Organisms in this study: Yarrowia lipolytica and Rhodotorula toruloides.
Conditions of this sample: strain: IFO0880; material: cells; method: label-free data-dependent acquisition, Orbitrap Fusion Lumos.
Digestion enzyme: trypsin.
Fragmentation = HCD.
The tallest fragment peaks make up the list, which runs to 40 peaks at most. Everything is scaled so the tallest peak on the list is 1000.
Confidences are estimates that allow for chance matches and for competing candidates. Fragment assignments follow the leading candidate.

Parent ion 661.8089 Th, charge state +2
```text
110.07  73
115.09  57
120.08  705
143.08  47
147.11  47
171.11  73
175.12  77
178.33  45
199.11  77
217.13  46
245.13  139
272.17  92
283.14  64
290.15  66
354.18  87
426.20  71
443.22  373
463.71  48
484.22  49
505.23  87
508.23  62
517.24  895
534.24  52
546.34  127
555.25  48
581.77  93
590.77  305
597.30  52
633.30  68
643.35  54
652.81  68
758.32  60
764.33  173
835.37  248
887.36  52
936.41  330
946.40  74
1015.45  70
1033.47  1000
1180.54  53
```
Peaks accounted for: 147.11 y1 | 534.24 y4 | 764.33 y6 | 835.37 y7 | 936.41 y8 | 1033.47 y9 | 517.24 y9^2+ | 1180.54 y10 | 590.77 y10^2+ | 143.08 b2 | 290.15 b3 | 1015.45 y9-H2O | 508.23 y9-H2O^2+ | 581.77 y10-H2O^2+ | 115.09 a2 | 652.81 precursor-H2O^2+ | 171.11 internal PT-CO | 199.11 internal PT | 217.13 internal FP-CO | 245.13 internal FP | 120.08 F immonium
Match: AAFPTATEEEEK
Reliability: 99%
Modified residues: none
Calculated mass: 1321.6038 Da
Mass error: -0.4 ppm
Backbone bonds with an ion: 7 of 11